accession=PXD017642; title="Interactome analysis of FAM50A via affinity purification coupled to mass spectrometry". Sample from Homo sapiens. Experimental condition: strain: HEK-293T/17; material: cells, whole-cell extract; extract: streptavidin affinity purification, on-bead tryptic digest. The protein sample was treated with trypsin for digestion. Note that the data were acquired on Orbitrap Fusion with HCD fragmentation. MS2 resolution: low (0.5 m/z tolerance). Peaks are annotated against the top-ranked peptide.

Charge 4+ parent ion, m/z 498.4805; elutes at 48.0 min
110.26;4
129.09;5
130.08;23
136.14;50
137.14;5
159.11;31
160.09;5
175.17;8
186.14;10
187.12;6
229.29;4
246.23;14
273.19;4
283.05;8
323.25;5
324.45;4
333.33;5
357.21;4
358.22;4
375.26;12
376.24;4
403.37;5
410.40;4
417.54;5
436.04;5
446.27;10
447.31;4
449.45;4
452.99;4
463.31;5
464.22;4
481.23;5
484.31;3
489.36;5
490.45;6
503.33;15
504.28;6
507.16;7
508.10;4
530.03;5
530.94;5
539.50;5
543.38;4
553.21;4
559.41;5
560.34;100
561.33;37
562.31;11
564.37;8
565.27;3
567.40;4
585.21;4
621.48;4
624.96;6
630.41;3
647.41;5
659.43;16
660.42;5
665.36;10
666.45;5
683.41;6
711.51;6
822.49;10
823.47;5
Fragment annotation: none made
Candidate peptides: unknown